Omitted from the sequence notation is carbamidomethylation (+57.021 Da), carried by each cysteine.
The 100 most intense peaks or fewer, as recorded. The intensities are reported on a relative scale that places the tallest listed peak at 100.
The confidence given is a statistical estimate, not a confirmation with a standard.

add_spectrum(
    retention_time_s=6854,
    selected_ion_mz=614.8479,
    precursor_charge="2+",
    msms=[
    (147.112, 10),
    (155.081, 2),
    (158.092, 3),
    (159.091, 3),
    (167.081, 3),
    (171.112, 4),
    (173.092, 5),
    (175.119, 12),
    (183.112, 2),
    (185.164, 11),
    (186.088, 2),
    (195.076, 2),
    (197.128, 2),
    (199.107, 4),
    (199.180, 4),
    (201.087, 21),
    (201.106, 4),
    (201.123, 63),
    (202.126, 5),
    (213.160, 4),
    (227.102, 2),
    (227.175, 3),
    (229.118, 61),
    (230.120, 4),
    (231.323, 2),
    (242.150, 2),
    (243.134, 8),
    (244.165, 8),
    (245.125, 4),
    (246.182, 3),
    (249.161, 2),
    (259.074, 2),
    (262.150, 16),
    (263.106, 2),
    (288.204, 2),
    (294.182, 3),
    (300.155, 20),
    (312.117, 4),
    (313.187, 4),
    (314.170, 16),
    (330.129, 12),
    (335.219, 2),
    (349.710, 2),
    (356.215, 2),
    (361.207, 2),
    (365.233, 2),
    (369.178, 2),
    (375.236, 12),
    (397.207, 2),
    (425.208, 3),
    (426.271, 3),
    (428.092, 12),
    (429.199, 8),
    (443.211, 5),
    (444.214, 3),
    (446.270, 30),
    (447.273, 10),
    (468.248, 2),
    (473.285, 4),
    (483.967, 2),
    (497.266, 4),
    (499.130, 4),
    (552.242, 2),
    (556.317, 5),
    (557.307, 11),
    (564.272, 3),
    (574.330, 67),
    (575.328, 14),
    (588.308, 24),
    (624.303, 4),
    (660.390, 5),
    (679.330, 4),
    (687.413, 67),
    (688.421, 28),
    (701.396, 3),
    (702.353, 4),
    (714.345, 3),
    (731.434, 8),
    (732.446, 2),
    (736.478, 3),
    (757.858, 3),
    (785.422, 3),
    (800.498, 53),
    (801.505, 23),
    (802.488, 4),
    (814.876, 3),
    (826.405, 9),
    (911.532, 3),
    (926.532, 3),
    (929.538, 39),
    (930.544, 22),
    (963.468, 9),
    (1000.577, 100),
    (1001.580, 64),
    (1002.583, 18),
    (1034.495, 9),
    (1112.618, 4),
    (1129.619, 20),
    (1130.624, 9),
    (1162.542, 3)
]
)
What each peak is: y1 = 175.119, y2 = 262.150, y3 = 375.236, y4 = 446.270, y5 = 574.330, y6 = 687.413, y7 = 800.498, y8 = 929.538, y9 = 1000.577, y10 = 1129.619, b2 = 229.118, b3 = 300.155, b4 = 429.199, y1-NH3 = 158.092, y2-NH3 = 245.125, y5-H2O = 556.317, y5-NH3 = 557.307, y8-H2O = 911.532, a2 = 201.123, internal EA-CO = 173.092, internal LL-CO = 199.180, internal EA = 201.087, internal LL = 227.175, internal LQ = 242.150, internal EL = 243.134, internal EAE-H2O = 312.117, internal LQA = 313.187, internal AEL = 314.170, internal EAE = 330.129, internal ELL = 356.215, internal LLQA = 426.271, internal EAEL = 443.211, a2 M+1 = 202.126, b2 M+1 = 230.120, internal EAEL M+1 = 444.214, y4 M+1 = 447.273, y5 M+1 = 575.328, y6 M+1 = 688.421, y7 M+1 = 801.505, y8 M+1 = 930.544, y9 M+1 = 1001.580, y9 M+2 = 1002.583, y10 M+1 = 1130.624
Candidate sequences:
* VEAELLQALSR [very strong, 99%]
Matched intensity: 79%
Bonds covered: 10 of 10
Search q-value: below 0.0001
Protein: Exonuclease (B9G79_03680, A0A1Z3ND36)
Residues: 194-204
Taxon: Bdellovibrio bacteriovorus

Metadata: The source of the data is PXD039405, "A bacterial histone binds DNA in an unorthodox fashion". Experimental condition: organism: Bdellovibrio bacteriovorus; material: cells; extract: whole cell extract; method: Q Exactive, HCD, 120 min gradient. The protein sample was treated with trypsin for digestion. Peptides were fragmented with HCD.